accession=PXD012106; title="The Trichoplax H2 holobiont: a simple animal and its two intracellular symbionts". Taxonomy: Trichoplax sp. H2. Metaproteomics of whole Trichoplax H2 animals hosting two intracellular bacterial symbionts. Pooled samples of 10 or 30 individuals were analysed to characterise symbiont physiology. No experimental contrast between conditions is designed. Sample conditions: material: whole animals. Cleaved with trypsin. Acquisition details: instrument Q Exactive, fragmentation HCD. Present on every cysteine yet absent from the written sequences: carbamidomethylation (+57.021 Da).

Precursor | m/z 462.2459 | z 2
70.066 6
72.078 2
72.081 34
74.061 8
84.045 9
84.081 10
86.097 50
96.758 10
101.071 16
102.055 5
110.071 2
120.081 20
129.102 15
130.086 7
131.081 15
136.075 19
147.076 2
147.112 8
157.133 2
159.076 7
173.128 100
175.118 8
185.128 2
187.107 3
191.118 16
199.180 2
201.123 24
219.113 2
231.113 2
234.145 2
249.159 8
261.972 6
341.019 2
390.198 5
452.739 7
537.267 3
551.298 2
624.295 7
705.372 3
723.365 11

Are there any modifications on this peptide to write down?
No reportable modification.

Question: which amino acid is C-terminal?
K (lysine).

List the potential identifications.
#1 TVVSFGGEK - near certain, 99%

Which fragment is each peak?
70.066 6 ?
72.078 2 ?
72.081 34 immonium V
74.061 8 a1
84.045 9 immonium E-H2O
84.081 10 immonium K-NH3
86.097 50 ?
96.758 10 ?
101.071 16 ?
102.055 5 immonium E
110.071 2 ?
120.081 20 immonium F
129.102 15 y1-H2O
130.086 7 y1-NH3
131.081 15 ?
136.075 19 ?
147.076 2 ?
147.112 8 y1
157.133 2 ?
159.076 7 ?
173.128 100 a2
175.118 8 ?
185.128 2 ?
187.107 3 internal VS
191.118 16 ?
199.180 2 ?
201.123 24 b2
219.113 2 ?
231.113 2 ?
234.145 2 ?
249.159 8 ?
261.972 6 ?
341.019 2 ?
390.198 5 y4
452.739 7 ?
537.267 3 y5
551.298 2 ?
624.295 7 y6
705.372 3 ?
723.365 11 y7

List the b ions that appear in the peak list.
b2.

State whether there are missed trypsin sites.
Count: 0.

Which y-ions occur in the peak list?
y1, y4, y5, y6 and y7.

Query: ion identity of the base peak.
That peak, m/z 173.128, is a2: the first 2 residues (TV), charge 1+, minus CO.